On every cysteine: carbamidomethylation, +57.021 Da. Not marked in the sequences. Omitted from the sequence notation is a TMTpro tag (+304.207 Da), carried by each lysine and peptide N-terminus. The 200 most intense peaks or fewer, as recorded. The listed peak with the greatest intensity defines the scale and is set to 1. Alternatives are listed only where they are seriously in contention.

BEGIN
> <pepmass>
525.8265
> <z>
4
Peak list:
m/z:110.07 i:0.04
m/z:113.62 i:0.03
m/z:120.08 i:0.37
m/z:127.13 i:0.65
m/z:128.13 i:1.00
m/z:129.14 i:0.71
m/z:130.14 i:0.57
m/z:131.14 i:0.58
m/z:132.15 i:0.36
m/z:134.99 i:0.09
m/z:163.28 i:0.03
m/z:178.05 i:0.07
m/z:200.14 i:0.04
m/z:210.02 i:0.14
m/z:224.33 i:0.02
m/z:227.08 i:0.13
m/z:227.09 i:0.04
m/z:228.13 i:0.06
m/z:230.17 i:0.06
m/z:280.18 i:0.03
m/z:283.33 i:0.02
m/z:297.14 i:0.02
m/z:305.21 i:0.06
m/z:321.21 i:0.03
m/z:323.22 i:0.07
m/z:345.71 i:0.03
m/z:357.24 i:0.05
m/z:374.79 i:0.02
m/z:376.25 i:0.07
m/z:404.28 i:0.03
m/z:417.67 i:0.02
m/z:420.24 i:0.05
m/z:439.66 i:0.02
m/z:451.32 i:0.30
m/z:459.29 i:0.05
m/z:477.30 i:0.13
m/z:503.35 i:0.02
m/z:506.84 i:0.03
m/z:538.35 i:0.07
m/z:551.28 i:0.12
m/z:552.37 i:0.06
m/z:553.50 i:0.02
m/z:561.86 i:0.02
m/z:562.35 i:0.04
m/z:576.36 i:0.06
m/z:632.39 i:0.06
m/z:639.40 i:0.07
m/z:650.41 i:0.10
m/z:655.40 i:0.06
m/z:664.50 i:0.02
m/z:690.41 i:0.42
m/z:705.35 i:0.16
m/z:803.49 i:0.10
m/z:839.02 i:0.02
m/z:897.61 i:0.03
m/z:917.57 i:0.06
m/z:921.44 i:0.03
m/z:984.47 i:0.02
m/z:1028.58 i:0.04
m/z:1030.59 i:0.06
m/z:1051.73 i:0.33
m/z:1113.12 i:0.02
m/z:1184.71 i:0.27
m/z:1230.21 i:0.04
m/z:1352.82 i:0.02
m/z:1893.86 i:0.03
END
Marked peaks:
m/z 451.32: y1
m/z 506.84: y3^2
m/z 1184.71: y5
m/z 376.25: b1
m/z 477.30: b2
m/z 576.36: b3
m/z 690.41: b4
m/z 803.49: b5
m/z 459.29: b2-H2O
m/z 305.21: tag ion
m/z 127.13: reporter
m/z 128.13: reporter
m/z 129.14: reporter
m/z 130.14: reporter
m/z 131.14: reporter
m/z 132.15: reporter
Putative peptide: ATVNLLGDEKK
Confidence in the match: 0.99
PTMs: only the fixed ones; Molecular formula: C75[13C]21H165N17[15N]6O27; Error: -0.1 ppm; Cleavages seen: 8 of 10; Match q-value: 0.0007; Stretches of unproven order: G7-D8, E9-K10

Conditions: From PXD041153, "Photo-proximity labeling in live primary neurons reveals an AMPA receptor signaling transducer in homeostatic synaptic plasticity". The sample was obtained from Rattus norvegicus. Experimental condition: material: primary neurons. Enzymatic digestion was performed using trypsin. Mass spectrometer used: Orbitrap Exploris 480. Multiply charged fragments may be listed at their singly charged m/z, since the data were charge-deconvoluted.